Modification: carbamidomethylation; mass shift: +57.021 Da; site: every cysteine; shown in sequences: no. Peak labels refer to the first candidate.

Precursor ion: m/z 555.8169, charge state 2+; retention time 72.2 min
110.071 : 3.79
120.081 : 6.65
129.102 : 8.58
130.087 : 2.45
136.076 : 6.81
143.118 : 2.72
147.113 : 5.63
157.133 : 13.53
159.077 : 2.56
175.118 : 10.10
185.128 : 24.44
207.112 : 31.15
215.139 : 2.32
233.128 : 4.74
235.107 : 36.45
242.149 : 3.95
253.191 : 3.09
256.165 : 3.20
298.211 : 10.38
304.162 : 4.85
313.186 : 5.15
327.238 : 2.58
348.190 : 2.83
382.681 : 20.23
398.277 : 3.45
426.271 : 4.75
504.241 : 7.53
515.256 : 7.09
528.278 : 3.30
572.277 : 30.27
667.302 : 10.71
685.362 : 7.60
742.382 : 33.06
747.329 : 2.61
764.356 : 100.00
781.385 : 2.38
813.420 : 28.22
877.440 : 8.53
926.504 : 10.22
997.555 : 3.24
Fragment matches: 175.118 = y1 +R; 304.162 = y2 +E; 515.256 = y4 +PN; 572.277 = y5 +G; 685.362 = y6 +I; 742.382 = y7 +G; 813.420 = y8 +A; 926.504 = y9 +L; 185.128 = b2 +LA; 298.211 = b3 +L; 426.271 = b5 +AG; 157.133 = a2; 398.277 = a5; 242.149 = int(LAG); 256.165 = int(ALA); 313.186 = int(ALAG)
Possible identities:
* LALAGIGPNER (confidence 99%)
Theoretical neutral mass: 1109.6193 Da
Intensity explained: 42%
Bond coverage: 8 of 10
Measured neutral mass: 1109.619 Da
Order not fixed by the main ion series: L1-A2, P8-N9
Probable co-eluting peptide: SFIPYAEER/2 at m/z 556.27, with 235.107 = b2; 348.190 = b3; 504.241 = y4; 667.302 = y5; 764.356 = y6; 877.440 = y7

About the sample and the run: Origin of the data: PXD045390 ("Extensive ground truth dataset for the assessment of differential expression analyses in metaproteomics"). Digestion enzyme: trypsin. Which instrument and fragmentation? Orbitrap Exploris 480 and HCD.